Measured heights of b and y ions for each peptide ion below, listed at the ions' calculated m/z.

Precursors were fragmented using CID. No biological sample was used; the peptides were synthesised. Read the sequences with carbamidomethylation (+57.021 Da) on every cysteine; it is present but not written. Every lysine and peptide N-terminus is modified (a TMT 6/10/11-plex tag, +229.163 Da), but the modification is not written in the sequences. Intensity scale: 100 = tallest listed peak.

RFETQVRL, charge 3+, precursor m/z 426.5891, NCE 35
331.695 100 b3(2+)
387.271 67 y3
446.248 100 b5(2+)
495.782 67 b6(2+)
515.330 67 y4
616.378 67 y5

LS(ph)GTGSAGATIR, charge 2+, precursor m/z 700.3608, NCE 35
288.203 4 y2
343.254 18 b1
389.251 4 y3
460.288 4 y4
510.253 18 b2
517.309 11 y5
567.274 2 b3
588.346 12 y6
668.322 26 b4
675.378 7 y7
725.343 3 b5
732.400 21 y8
833.448 9 y9
883.412 2 b7
890.469 100 y10
940.434 5 b8
1011.471 5 b9
1057.467 5 y11
1112.519 2 b10
1225.603 4 b11

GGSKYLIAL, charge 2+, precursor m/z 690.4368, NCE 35
287.192 1 b1
394.755 6 b4(2+)
476.287 35 b5(2+)
518.834 33 y7(2+)
532.829 74 b6(2+)
589.371 100 b7(2+)
624.889 60 b8(2+)
788.503 1 b4
949.628 1 y6
951.566 2 b5
1064.651 4 b6
1093.682 2 y8

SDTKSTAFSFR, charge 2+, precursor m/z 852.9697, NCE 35
317.202 2 b1
322.187 1 y2
409.219 3 y3
432.229 18 b2
489.287 2 b5(2+)
533.277 1 b3
556.288 3 y4
575.329 4 b7(2+)
586.835 3 y8(2+)
627.325 5 y5
637.359 100 y9(2+)
648.864 6 b8(2+)
692.380 7 b9(2+)
694.872 6 y10(2+)
728.373 5 y6
765.914 12 b10(2+)
815.405 7 y7
890.535 5 b4
977.567 2 b5
1078.615 2 b6
1149.652 3 b7
1172.662 4 y8
1273.710 23 y9
1296.720 4 b8
1383.752 3 b9
1388.737 3 y10
1530.820 12 b10

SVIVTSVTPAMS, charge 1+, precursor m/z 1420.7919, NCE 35
416.271 5 b2
529.355 19 b3
628.423 24 b4
729.471 23 b5
816.503 20 b6
915.571 26 b7
1016.619 100 b8
1184.709 16 b10
1315.749 25 b11

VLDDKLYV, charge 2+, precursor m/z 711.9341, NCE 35
281.150 1 y2
329.239 4 b1
394.234 4 y3
442.323 2 b2
515.321 6 b5(2+)
557.350 19 b3
571.863 11 b6(2+)
653.395 100 b7(2+)
672.377 16 b4
751.492 15 y4
866.518 12 y5
981.545 3 y6
1094.630 6 y7

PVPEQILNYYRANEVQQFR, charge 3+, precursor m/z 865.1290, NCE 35
322.187 1 y2
327.223 1 b1
426.291 20 b2
450.246 2 y3
523.344 2 b3
574.302 1 y9(2+)
578.305 4 y4
652.387 10 b4
655.834 4 y10(2+)
677.373 18 y5
737.365 7 y11(2+)
780.445 20 b5
794.387 4 y12(2+)
801.946 10 b11(2+)
806.416 9 y6
837.464 9 b12(2+)
850.929 12 y13(2+)
893.529 11 b6
894.486 11 b13(2+)
907.471 4 y14(2+)
920.458 10 y7
959.007 34 b14(2+)
971.500 23 y15(2+)
991.496 12 y8
1006.613 7 b7
1008.541 12 b15(2+)
1036.021 4 y16(2+)
1072.571 16 b16(2+)
1084.548 100 y17(2+)
1120.656 7 b8
1134.082 8 y18(2+)
1136.600 13 b17(2+)
1147.597 4 y9
1210.134 28 b18(2+)
1283.720 2 b9
1446.783 1 b10

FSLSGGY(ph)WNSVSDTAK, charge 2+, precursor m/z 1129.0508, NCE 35
376.276 100 y1
377.239 16 b1
447.313 37 y2
464.271 24 b2
525.785 1 y8(2+)
548.361 73 y3
577.355 17 b3
618.825 12 y9(2+)
663.387 15 y4
664.387 22 b4
721.408 11 b5
740.340 3 y10(2+)
750.419 37 y5
768.850 3 y11(2+)
778.430 12 b6
797.361 7 y12(2+)
840.877 6 y13(2+)
849.488 15 y6
897.419 2 y14(2+)
936.520 30 y7
940.935 12 y15(2+)
1021.459 58 b7
1050.563 62 y8
1207.539 13 b8
1236.642 18 y9
1321.582 16 b9
1408.614 4 b10
1479.672 3 y10
1507.682 17 b11
1536.693 8 y11
1593.715 18 y12
1594.714 13 b12
1680.747 26 y13
1709.741 41 b13
1793.831 18 y14
1810.789 7 b14
1880.863 12 y15
1881.826 24 b15

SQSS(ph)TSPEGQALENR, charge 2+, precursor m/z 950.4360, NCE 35
289.162 20 y2
317.202 4 b1
418.204 10 y3
445.261 23 b2
531.289 14 y4
532.293 19 b3
550.770 10 y10(2+)
601.294 59 y11(2+)
602.326 35 y5
684.793 12 y12(2+)
699.291 4 b4
728.309 3 y13(2+)
730.384 13 y6
787.406 89 y7
792.339 5 y14(2+)
800.339 27 b5
887.371 62 b6
916.448 10 y8
984.424 10 b7
1013.501 100 y9
1100.533 80 y10
1113.466 29 b8
1170.488 9 b9
1201.581 75 y11
1298.546 5 b10
1368.579 9 y12
1369.583 10 b11
1455.611 6 y13
1482.667 8 b12
1583.670 1 y14
1611.710 17 b13
1725.753 8 b14

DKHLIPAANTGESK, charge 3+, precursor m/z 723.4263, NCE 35
345.197 5 b1
351.731 2 b2(2+)
375.713 1 y5(2+)
376.276 12 y1
420.261 14 b3(2+)
463.308 23 y2
468.253 1 y7(2+)
476.803 62 b4(2+)
533.345 100 b5(2+)
552.298 30 y9(2+)
581.871 3 b6(2+)
592.350 7 y3
608.840 8 y10(2+)
617.390 18 b7(2+)
649.372 21 y4
652.908 19 b8(2+)
665.382 10 y11(2+)
702.455 71 b2
709.930 18 b9(2+)
733.912 1 y12(2+)
750.419 13 y5
760.453 7 b10(2+)
788.964 6 b11(2+)
839.514 3 b3
853.486 9 b12(2+)
864.462 16 y6
897.002 6 b13(2+)
912.541 16 y13(2+)
935.500 10 y7
952.598 7 b4
1006.537 20 y8
1065.682 29 b5
1103.589 54 y9
1216.673 3 y10

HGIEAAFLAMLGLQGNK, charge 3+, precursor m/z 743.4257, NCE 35
376.276 10 y1
404.729 3 b6(2+)
478.264 6 b7(2+)
479.798 2 y7(2+)
490.319 15 y2
534.806 14 b8(2+)
537.335 2 b3
545.318 1 y8(2+)
547.340 58 y3
570.324 61 b9(2+)
635.844 54 b10(2+)
637.379 13 y10(2+)
666.377 1 b4
675.399 25 y4
692.386 46 b11(2+)
710.913 2 y11(2+)
720.897 77 b12(2+)
777.439 32 b13(2+)
788.483 11 y5
808.451 2 b6
841.469 100 b14(2+)
845.504 32 y6
846.471 13 y14(2+)
869.979 39 b15(2+)
903.013 1 y15(2+)
927.001 23 b16(2+)
955.520 2 b7
958.588 4 y7
1068.604 2 b8
1089.629 1 y8
1139.641 3 b9
1270.682 2 b10